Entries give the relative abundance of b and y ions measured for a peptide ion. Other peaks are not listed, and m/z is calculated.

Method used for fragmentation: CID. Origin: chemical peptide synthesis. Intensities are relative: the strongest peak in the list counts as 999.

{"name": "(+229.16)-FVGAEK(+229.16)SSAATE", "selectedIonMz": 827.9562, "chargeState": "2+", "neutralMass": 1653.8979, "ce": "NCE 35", "ions": [[377.239, 210, "b1"], [476.307, 160, "b2"], [533.328, 80, "b3"], [545.837, 130, "b6^2"], [589.353, 120, "b7^2"], [604.366, 80, "b4"], [632.869, 360, "b8^2"], [639.841, 20, "y11^2"], [668.387, 629, "b9^2"], [703.906, 999, "b10^2"], [733.408, 170, "b5"], [754.430, 390, "b11^2"], [922.504, 180, "y7"], [1051.547, 80, "y8"], [1090.666, 40, "b6"], [1122.584, 60, "y9"], [1177.698, 30, "b7"], [1179.605, 310, "y10"], [1264.730, 10, "b8"], [1278.674, 190, "y11"], [1335.767, 20, "b9"], [1406.804, 10, "b10"]]}

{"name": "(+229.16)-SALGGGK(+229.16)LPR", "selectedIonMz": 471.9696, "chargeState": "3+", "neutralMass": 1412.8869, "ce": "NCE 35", "ions": [[175.119, 170, "y1"], [272.172, 80, "y2"], [317.202, 50, "b1"], [385.256, 30, "y3"], [388.239, 110, "b2"], [400.271, 30, "y5^2"], [428.782, 30, "y6^2"], [457.293, 110, "y7^2"], [501.323, 180, "b3"], [513.835, 150, "y8^2"], [515.326, 529, "b7^2"], [549.353, 160, "y9^2"], [558.345, 340, "b4"], [571.869, 999, "b8^2"], [615.366, 20, "b5"], [620.395, 679, "b9^2"], [672.388, 10, "b6"], [913.578, 40, "y7"]]}

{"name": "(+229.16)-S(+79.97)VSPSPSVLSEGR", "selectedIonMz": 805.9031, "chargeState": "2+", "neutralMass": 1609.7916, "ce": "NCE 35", "ions": [[232.140, 30, "y2"], [361.183, 20, "y3"], [374.203, 10, "y7^2"], [397.169, 120, "b1"], [422.730, 10, "y8^2"], [448.215, 80, "y4"], [466.246, 10, "y9^2"], [496.237, 20, "b2"], [514.772, 40, "y10^2"], [558.288, 20, "y11^2"], [561.299, 120, "y5"], [583.269, 50, "b3"], [660.367, 80, "y6"], [680.322, 80, "b4"], [747.400, 789, "y7"], [767.354, 170, "b5"], [844.452, 310, "y8"], [864.407, 10, "b6"], [931.484, 130, "y9"], [951.439, 20, "b7"], [1028.537, 999, "y10"], [1050.507, 30, "b8"], [1115.569, 430, "y11"], [1163.591, 70, "b9"], [1214.638, 270, "y12"], [1379.666, 60, "b11"], [1436.687, 40, "b12"]]}

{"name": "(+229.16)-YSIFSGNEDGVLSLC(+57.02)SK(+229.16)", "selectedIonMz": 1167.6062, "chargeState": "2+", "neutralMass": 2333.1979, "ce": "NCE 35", "ions": [[376.276, 80, "y1"], [393.234, 70, "b1"], [463.308, 50, "y2"], [480.266, 120, "b2"], [546.818, 10, "y8^2"], [593.350, 120, "b3"], [623.338, 130, "y3"], [668.853, 10, "y10^2"], [736.422, 90, "y4"], [740.418, 150, "b4"], [823.455, 260, "y5"], [827.450, 90, "b5"], [884.472, 40, "b6"], [936.539, 270, "y6"], [998.514, 90, "b7"], [1035.607, 50, "y7"], [1092.628, 999, "y8"], [1127.557, 180, "b8"], [1207.655, 100, "y9"], [1242.584, 699, "b9"], [1299.605, 40, "b10"], [1336.698, 30, "y10"], [1398.674, 140, "b11"], [1450.741, 60, "y11"], [1507.762, 110, "y12"], [1511.758, 120, "b12"], [1594.794, 150, "y13"], [1598.790, 30, "b13"], [1711.874, 20, "b14"], [1741.863, 120, "y14"], [1854.947, 10, "y15"], [1871.905, 20, "b15"], [1941.979, 60, "y16"]]}

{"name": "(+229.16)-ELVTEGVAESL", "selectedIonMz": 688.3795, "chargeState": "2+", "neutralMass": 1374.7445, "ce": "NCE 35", "ions": [[219.134, 67, "y2"], [348.177, 53, "y3"], [359.213, 13, "b1"], [419.214, 160, "y4"], [472.297, 53, "b2"], [518.282, 40, "y5"], [571.365, 333, "b3"], [575.304, 999, "y6"], [672.413, 293, "b4"], [704.346, 40, "y7"], [801.456, 160, "b5"], [805.394, 133, "y8"], [858.477, 107, "b6"], [904.462, 53, "y9"], [957.545, 599, "b7"], [1017.546, 13, "y10"], [1028.583, 173, "b8"], [1157.625, 186, "b9"]]}

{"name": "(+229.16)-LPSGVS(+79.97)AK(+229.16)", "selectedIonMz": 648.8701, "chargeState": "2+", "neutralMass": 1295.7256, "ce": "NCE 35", "ions": [[343.254, 999, "b1"], [376.276, 340, "y1"], [385.704, 10, "y5^2"], [429.220, 140, "y6^2"], [440.307, 40, "b2"], [447.313, 669, "y2"], [477.747, 180, "y7^2"], [527.339, 60, "b3"], [584.361, 70, "b4"], [614.311, 130, "y3"], [683.429, 110, "b5"], [713.380, 60, "y4"], [770.401, 70, "y5"], [850.427, 50, "b6"], [857.433, 559, "y6"], [921.464, 50, "b7"], [954.486, 529, "y7"]]}

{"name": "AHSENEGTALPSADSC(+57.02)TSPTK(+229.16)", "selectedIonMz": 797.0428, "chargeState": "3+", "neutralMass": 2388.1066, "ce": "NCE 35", "ions": [[287.692, 10, "y3^2"], [376.276, 20, "y1"], [477.323, 10, "y2"], [505.263, 20, "y7^2"], [562.776, 10, "y8^2"], [574.376, 390, "y3"], [598.295, 20, "y9^2"], [633.291, 10, "b13^2"], [661.408, 120, "y4"], [668.263, 30, "b6"], [690.337, 999, "y11^2"], [725.285, 20, "b7"], [734.321, 20, "b15^2"], [746.879, 190, "y12^2"], [762.456, 90, "y5"], [782.398, 40, "y13^2"], [814.336, 10, "b16^2"], [826.333, 10, "b8"], [832.922, 10, "y14^2"], [861.432, 20, "y15^2"], [864.860, 80, "b17^2"], [897.370, 80, "b9"], [908.376, 280, "b18^2"], [922.487, 30, "y6"], [1007.426, 20, "b20^2"], [1009.519, 20, "y7"], [1010.454, 549, "b10"], [1107.506, 10, "b11"], [1124.546, 30, "y8"], [1379.667, 10, "y11"], [1380.603, 20, "b14"], [1467.635, 10, "b15"]]}

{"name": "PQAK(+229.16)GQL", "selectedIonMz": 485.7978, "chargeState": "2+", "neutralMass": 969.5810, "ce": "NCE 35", "ions": [[226.119, 250, "b2"], [260.160, 60, "y2"], [297.156, 80, "b3"], [317.182, 30, "y3"], [327.710, 460, "b4^2"], [356.221, 150, "b5^2"], [373.242, 70, "y5^2"], [420.250, 999, "b6^2"], [437.271, 300, "y6^2"], [654.414, 120, "b4"], [674.440, 160, "y4"], [711.435, 90, "b5"], [745.477, 559, "y5"], [839.494, 70, "b6"], [873.536, 30, "y6"]]}

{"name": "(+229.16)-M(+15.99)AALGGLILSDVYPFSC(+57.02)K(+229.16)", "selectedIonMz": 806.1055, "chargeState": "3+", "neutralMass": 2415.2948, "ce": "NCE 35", "ions": [[376.276, 265, "y1"], [377.206, 60, "b1"], [434.233, 181, "y5^2"], [448.243, 12, "b2"], [515.765, 181, "y6^2"], [519.280, 48, "b3"], [536.306, 156, "y2"], [565.299, 72, "y7^2"], [622.813, 36, "y8^2"], [623.338, 156, "y3"], [632.364, 60, "b4"], [666.329, 36, "y9^2"], [689.385, 60, "b5"], [722.871, 108, "y10^2"], [746.407, 84, "b6"], [770.407, 217, "y4"], [779.413, 325, "y11^2"], [835.955, 36, "y12^2"], [859.491, 205, "b7"], [864.466, 36, "y13^2"], [867.460, 999, "y5"], [892.976, 24, "y14^2"], [949.518, 36, "y15^2"], [972.575, 301, "b8"], [985.037, 12, "y16^2"], [1020.555, 193, "y17^2"], [1030.523, 590, "y6"], [1085.659, 193, "b9"], [1129.591, 433, "y7"], [1172.691, 36, "b10"], [1244.618, 36, "y8"], [1287.718, 48, "b11"], [1331.650, 12, "y9"], [1386.786, 60, "b12"], [1549.850, 72, "b13"]]}